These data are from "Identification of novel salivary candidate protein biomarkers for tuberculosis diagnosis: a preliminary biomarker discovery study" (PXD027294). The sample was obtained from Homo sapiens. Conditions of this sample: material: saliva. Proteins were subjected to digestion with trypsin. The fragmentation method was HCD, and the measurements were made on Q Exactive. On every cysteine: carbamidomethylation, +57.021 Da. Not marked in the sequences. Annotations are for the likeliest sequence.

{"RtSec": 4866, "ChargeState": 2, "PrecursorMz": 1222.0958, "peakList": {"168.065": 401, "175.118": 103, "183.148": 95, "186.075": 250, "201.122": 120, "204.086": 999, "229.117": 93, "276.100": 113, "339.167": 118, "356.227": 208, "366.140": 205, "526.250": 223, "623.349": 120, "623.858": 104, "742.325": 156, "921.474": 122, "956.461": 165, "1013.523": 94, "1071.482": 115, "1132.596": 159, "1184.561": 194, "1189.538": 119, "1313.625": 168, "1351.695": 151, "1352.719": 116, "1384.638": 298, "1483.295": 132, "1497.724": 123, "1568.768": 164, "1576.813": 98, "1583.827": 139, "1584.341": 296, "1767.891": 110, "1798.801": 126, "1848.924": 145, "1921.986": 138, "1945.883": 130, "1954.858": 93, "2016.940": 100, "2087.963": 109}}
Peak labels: 356.227 = b3, 526.250 = y4, 742.325 = y6, 956.461 = y8, 1071.482 = y9, 1184.561 = y10, 1313.625 = y11, 1384.638 = y12, 1497.724 = y13, 1568.768 = y14, 1798.801 = y16, 1945.883 = y17, 2016.940 = y18, 2087.963 = y19
What it could be:
1) LAK[Carbamyl]AAFDDAIAELDTLSEESYK 0.90
Calculated monoisotopic mass: 2442.1802 Da; Precursor error: -1.3 ppm; Share of listed intensity explained: 33%; Protein match: 14-3-3 protein epsilon (YWHAE, P62258); Protein positions: 194-215; Species: Homo sapiens; Precursor neutral mass: 2442.177 Da; Order not fixed by the main ion series: L1-K3, T15-L16, S17-E18, E19-K22